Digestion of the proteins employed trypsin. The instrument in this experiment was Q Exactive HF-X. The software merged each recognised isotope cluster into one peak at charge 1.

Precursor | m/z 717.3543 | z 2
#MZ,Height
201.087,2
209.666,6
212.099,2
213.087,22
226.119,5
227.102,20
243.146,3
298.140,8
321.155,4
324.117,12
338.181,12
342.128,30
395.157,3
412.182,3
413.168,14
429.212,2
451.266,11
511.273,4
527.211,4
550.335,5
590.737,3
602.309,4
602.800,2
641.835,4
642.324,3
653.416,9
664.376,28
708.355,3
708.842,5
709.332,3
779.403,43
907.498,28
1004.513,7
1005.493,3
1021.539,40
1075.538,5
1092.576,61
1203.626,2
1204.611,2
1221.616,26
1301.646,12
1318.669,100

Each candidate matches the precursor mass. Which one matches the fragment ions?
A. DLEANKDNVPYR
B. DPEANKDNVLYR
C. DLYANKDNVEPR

(B)

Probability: 99%
Interpreted peaks: int EA = 201.087 | b(2) = 213.087 | int PE = 227.102 | int NK = 243.146 | int PEA = 298.140 | y(2)-NH3 = 321.155 | b(3)-H2O = 324.117 | y(2) = 338.181 | b(3) = 342.128 | b(4)-H2O = 395.157 | int PEAN = 412.182 | b(4) = 413.168 | y(3) = 451.266 | y(8)^2 = 511.273 | b(5) = 527.211 | y(4) = 550.335 | y(10)-H2O^2 = 602.309 | y(10)-NH3^2 = 602.800 | y(5) = 664.376 | parent-H2O^2 = 708.355 | parent-NH3^2 = 708.842 | y(6) = 779.403 | y(7) = 907.498 | y(8)-NH3 = 1004.513 | y(8) = 1021.539 | y(9) = 1092.576 | y(10) = 1221.616 | y(11)-NH3 = 1301.646 | y(11) = 1318.669